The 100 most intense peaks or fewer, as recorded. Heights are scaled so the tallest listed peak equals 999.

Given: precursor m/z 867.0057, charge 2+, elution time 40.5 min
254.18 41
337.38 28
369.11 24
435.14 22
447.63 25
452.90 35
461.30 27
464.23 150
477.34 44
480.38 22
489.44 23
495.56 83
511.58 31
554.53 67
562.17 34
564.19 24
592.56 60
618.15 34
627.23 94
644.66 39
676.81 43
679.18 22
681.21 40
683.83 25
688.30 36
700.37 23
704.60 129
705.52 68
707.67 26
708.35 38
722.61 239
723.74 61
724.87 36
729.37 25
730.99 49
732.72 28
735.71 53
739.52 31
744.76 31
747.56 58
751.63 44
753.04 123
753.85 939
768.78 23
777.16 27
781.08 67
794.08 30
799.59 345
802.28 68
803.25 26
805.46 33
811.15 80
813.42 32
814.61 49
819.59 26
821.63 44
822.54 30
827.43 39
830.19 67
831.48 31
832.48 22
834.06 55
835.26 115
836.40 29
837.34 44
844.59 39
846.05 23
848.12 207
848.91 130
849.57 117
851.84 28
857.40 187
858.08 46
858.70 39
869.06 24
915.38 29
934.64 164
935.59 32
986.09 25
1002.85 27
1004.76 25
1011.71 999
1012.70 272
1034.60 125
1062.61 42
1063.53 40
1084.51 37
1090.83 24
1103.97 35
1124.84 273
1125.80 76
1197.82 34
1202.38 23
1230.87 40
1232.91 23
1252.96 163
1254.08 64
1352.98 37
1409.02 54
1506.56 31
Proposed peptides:
* LNPGVKLPDQNIAVVR [99%]
Modified residues: none
Elemental formula: C77H133N23O22
Precursor error: -1.6 ppm
Cleavages seen: 7 of 15
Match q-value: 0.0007
Observed mass: 1731.997 Da
Fragment matches: {"464.23": "b5-NH3", "592.56": "b6-NH3", "627.23": "y11(2+)", "704.60": "b7-H2O", "722.61": "b7", "723.74": "b7 iso1", "753.85": "y14(2+)", "799.59": "y7", "819.59": "b8", "934.64": "b9", "935.59": "b9 iso1", "1011.71": "y9", "1012.70": "y9 iso1", "1124.84": "y10", "1125.80": "y10 iso1", "1252.96": "y11", "1254.08": "y11 iso1", "1409.02": "y13"}

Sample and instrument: Digested with trypsin. MS/MS on LTQ Orbitrap XL, fragmentation by CID. MS2 resolution: low (0.5 m/z tolerance).